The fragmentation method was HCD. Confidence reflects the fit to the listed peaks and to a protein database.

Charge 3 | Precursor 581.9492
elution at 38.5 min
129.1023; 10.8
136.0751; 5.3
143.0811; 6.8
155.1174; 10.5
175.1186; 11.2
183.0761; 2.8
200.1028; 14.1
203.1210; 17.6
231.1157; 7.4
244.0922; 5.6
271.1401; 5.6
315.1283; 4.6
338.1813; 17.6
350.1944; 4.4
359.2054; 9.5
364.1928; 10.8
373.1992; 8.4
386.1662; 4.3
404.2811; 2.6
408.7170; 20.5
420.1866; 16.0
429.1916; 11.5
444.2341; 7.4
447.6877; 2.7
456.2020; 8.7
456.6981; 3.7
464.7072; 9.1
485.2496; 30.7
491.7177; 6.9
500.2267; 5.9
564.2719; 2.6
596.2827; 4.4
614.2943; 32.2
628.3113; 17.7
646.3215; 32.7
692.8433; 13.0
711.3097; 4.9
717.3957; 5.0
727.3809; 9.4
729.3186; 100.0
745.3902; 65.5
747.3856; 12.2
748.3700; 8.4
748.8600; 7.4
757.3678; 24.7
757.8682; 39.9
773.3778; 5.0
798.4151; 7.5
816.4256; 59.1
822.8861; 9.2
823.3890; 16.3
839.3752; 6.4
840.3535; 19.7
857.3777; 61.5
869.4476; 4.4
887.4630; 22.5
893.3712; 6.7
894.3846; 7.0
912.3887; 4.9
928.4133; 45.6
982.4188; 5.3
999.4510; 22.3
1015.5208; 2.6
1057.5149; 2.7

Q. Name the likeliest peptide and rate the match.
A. KVMEGTVAAQDEFYR
Assignment confidence: 99%
Next best: none found

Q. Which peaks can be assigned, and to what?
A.
mz,ion
175.12,y1
338.18,y2
485.25,y3
614.29,y4
729.32,y5
857.38,y6
429.19,y6(2+)
928.41,y7
464.71,y7(2+)
999.45,y8
500.23,y8(2+)
646.32,b6
745.39,b7
373.20,b7(2+)
816.43,b8
408.72,b8(2+)
887.46,b9
444.23,b9(2+)
1015.52,b10
596.28,y4-H2O
711.31,y5-H2O
840.35,y6-NH3
420.19,y6-H2O(2+)
456.20,y7-NH3(2+)
982.42,y8-NH3
491.72,y8-NH3(2+)
628.31,b6-H2O
727.38,b7-H2O
364.19,b7-H2O(2+)
798.42,b8-H2O
869.45,b9-H2O
717.40,a7
143.08,internal-AA
200.10,internal-AQ
203.12,internal-VM-CO
231.12,internal-VM
244.09,internal-QD
271.14,internal-AAQ
315.13,internal-AQD
386.17,internal-AAQD
136.08,immonium Y

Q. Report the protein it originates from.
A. Tyrosine-protein kinase CSK (CSK, P41240), residues 171 to 185.

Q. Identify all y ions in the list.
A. y1, y2, y3, y4, y5, y6, y7 and y8.